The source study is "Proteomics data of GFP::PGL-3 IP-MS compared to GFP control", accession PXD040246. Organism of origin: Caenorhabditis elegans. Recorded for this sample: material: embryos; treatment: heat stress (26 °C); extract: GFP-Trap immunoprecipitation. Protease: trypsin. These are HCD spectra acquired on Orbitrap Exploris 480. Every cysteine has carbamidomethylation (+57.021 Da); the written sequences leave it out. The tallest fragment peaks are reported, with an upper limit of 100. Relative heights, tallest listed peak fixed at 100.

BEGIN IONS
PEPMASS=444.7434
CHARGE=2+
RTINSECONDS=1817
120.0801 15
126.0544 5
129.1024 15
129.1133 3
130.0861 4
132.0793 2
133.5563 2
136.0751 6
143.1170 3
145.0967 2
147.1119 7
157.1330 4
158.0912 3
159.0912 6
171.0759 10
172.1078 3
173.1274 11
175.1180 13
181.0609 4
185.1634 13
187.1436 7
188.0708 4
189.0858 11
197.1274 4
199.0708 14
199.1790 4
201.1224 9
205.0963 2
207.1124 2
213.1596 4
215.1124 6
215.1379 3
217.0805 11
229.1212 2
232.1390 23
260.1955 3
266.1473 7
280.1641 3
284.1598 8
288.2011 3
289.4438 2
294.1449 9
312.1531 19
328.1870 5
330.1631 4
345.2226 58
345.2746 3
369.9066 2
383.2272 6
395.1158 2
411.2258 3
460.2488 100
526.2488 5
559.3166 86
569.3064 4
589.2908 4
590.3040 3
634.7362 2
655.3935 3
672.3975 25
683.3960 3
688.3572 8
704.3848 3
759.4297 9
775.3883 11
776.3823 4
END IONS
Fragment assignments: 129.1133 -> immonium R, 158.0912 -> y1-NH3, 173.1274 -> internal-SI-CO, 175.1180 -> y1, 185.1634 -> internal-IV-CO, 189.0858 -> a2, 199.0708 -> b2-H2O, 201.1224 -> internal-SI, 213.1596 -> internal-IV, 215.1124 -> y2-NH3, 217.0805 -> b2, 232.1390 -> y2, 280.1641 -> y5(2+), 312.1531 -> b3-H2O, 328.1870 -> y6-NH3(2+), 330.1631 -> b3, 345.2226 -> y3, 411.2258 -> b4-H2O, 460.2488 -> y4, 526.2488 -> b5-H2O, 559.3166 -> y5, 672.3975 -> y6, 759.4297 -> y7
Possible identities:
- ESIVDIGR, probability 99%
Formula: C37H65N11O14 | Precursor error: +1.1 ppm | Matched intensity: 68% | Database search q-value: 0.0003 | Source protein: C2H2-type domain-containing protein (CELE_F57C9.4, H2KYD4) | Protein positions: 321-328 | Taxon: Caenorhabditis elegans